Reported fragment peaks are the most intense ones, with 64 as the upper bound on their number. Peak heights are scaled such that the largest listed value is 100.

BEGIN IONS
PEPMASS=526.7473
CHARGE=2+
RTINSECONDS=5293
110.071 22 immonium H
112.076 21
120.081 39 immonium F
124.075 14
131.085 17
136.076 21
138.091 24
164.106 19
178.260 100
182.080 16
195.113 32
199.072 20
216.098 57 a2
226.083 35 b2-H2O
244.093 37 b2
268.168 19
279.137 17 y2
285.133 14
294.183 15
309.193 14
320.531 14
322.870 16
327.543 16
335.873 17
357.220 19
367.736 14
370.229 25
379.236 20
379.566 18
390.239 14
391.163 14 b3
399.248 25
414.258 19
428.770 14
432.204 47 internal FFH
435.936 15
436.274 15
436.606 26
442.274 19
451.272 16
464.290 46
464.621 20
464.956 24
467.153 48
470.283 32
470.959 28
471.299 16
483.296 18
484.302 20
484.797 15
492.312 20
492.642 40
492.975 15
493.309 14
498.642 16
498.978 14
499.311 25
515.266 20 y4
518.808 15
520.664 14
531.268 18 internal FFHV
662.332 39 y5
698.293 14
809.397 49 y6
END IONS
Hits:
  NEFFHVM(ox)L (0.95)
Modifications: oxidation on M7
Elemental formula: C49H69N11O13S
Monoisotopic mass: 1051.4797 Da
Precursor error: +0.3 ppm
Matched intensity: 26%
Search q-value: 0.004
Protein: Mitotic checkpoint serine/threonine-protein kinase BUB1 (BUB1, O43683)
Position in protein: 1029-1036
Species: Homo sapiens
Stretches of unproven order: N1-E2, H5-V6, M7-L8

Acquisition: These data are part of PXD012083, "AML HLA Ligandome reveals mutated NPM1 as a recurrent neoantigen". Sample organism: Homo sapiens. Conditions of this sample: clinical group: acute myeloid leukemia; extract: HLA-bound peptides (immunoprecipitation). Sample preparation did not include digestion with a protease. Fragmentation method: HCD.